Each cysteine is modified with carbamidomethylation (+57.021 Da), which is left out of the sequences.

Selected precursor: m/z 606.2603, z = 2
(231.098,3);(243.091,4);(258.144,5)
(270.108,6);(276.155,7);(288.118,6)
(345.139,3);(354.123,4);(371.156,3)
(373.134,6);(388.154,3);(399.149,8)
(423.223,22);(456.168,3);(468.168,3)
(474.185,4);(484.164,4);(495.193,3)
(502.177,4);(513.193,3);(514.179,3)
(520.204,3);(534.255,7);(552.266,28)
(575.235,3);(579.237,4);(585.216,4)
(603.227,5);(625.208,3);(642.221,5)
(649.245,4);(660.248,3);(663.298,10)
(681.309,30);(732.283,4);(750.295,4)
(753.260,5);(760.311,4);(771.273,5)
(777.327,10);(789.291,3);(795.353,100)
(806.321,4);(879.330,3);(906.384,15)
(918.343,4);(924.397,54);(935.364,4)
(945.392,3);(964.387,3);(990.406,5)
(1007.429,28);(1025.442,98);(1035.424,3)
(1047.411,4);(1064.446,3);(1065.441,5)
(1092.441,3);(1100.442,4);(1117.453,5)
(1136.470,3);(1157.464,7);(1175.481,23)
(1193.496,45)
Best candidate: GETENEEFEK
Match probability: 99%
Modified residues: none | Formula: C50H74N12O23 | Precursor error: +5.8 ppm | Explained intensity: 70% | Bonds covered: 7 of 9 | Source protein: Caldesmon 1 (Cald1, E9QA15) | Residues: 520-529 | Species: Mus musculus | Neutral mass: 1210.506 Da | Order not shown by the fragments: G1-E2, E9-K10
Ions assigned:
(231.098,3) internal ET;(243.091,4) ?;(258.144,5) y2-H2O
(270.108,6) b3-H2O;(276.155,7) y2;(288.118,6) b3
(345.139,3) internal TEN;(354.123,4) ?;(371.156,3) ?
(373.134,6) internal ENE;(388.154,3) ?;(399.149,8) b4-H2O
(423.223,22) y3;(456.168,3) ?;(468.168,3) ?
(474.185,4) internal ETEN;(484.164,4) ?;(495.193,3) ?
(502.177,4) internal ENEE;(513.193,3) b5-H2O;(514.179,3) b5-NH3
(520.204,3) internal NEEF;(534.255,7) y4-H2O;(552.266,28) y4
(575.235,3) ?;(579.237,4) ?;(585.216,4) ?
(603.227,5) ?;(625.208,3) ?;(642.221,5) ?
(649.245,4) ?;(660.248,3) b6;(663.298,10) y5-H2O
(681.309,30) y5;(732.283,4) ?;(750.295,4) ?
(753.260,5) ?;(760.311,4) ?;(771.273,5) b7-H2O
(777.327,10) ?;(789.291,3) b7;(795.353,100) y6
(806.321,4) ?;(879.330,3) ?;(906.384,15) y7-H2O
(918.343,4) b8-H2O;(924.397,54) y7;(935.364,4) ?
(945.392,3) ?;(964.387,3) ?;(990.406,5) ?
(1007.429,28) y8-H2O;(1025.442,98) y8;(1035.424,3) ?
(1047.411,4) ?;(1064.446,3) ?;(1065.441,5) ?
(1092.441,3) ?;(1100.442,4) ?;(1117.453,5) ?
(1136.470,3) y9-H2O;(1157.464,7) ?;(1175.481,23) ?
(1193.496,45) ?

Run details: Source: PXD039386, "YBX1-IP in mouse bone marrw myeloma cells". The sample material stems from Mus musculus. Cleavage enzyme: trypsin. Note that the data were acquired on Q Exactive HF with CID fragmentation.